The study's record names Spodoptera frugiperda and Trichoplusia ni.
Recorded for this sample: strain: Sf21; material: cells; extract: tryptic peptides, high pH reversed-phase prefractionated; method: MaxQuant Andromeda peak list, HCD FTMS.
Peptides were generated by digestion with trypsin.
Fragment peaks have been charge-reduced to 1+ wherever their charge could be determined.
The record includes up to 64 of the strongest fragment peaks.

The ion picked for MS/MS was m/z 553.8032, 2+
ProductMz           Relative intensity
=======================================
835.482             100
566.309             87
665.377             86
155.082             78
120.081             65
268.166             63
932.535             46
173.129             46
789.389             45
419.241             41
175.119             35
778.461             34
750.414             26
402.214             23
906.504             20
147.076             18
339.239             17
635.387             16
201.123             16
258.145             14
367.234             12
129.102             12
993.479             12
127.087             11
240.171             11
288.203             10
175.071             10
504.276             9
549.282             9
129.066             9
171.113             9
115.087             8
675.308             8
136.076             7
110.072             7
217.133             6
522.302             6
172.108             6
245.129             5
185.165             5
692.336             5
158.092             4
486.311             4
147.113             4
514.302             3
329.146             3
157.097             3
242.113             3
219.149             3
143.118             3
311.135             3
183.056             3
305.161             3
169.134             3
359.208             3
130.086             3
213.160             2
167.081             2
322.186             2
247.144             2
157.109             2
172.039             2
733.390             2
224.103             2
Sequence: SSPGLVFPFR 99%
Mods: none
Formula: C53H79N13O13
Monoisotopic mass: 1105.5920 Da
Mass error: -0.2 ppm
Bonds covered: 8 of 9
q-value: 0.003
Specificity: one end was not made by the enzyme
Residues whose order the peaks leave open: none
Fragment annotation:
y1 175.119
y2 322.186
y3 419.241
y4 566.309
y5 665.377
y6 778.461
y7 835.482
y8 932.535
b2 175.071
b4 329.146
y1-H2O 157.109
y1-NH3 158.092
y2-NH3 305.161
y3-NH3 402.214
y4-NH3 549.282
b4-H2O 311.135
a2 147.076
internal-PG-CO 127.087
internal-GL-CO 143.118
internal-PG 155.082
internal-GL 171.113
internal-LV-CO 185.165
internal-LV 213.160
internal-FP-CO 217.133
internal-VF-CO 219.149
internal-SPG-H2O 224.103
internal-SPG 242.113
internal-FP 245.129
internal-VF 247.144
internal-PGL 268.166
internal-PGLV 367.234
internal-PGLVF 514.302
imm. F 120.081